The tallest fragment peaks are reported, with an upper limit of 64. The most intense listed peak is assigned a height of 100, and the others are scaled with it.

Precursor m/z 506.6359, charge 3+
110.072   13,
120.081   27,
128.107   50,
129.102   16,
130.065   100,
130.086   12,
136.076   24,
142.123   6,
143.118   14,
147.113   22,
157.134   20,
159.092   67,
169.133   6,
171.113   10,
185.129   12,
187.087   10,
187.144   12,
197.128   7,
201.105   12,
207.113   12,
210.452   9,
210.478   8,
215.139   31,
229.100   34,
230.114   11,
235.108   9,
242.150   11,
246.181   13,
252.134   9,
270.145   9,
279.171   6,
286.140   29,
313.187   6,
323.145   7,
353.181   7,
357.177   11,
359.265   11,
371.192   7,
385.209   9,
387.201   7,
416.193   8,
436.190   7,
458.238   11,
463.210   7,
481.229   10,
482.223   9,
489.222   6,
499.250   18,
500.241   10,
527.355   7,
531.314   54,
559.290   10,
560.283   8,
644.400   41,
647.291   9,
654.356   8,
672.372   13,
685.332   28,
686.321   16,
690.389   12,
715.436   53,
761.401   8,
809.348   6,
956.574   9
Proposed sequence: LTSFIGAIAIGDLVK
Est. probability: 99%
Other contenders: nothing close
Elemental formula: C71H120N16O20; Monoisotopic mass: 1516.8865 Da; Precursor error: -0.4 ppm; Explained intensity: 37%; Bonds covered: 9 of 14; Taxon: Homo sapiens
What each peak is:
mz,ion
531.314,y5
715.436,y7
644.400,y6
215.139,b2
286.140,internal IGD
120.081,immonium F
147.113,y1
129.102,y1-H2O
672.372,b7-H2O
246.181,y2
690.389,b7
187.144,a2
130.086,y1-NH3
242.150,internal IGA
359.265,y3
357.177,internal AIGD
385.209,internal GDLV
956.574,y10
197.128,b2-H2O
313.187,internal GAIA

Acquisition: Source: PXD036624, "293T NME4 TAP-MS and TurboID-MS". Sample: Homo sapiens. Conditions of this sample: strain: HEK293T; material: cells; treatment: bait: NME4. Proteolytic enzyme: trypsin. Setup: Q Exactive HF, HCD.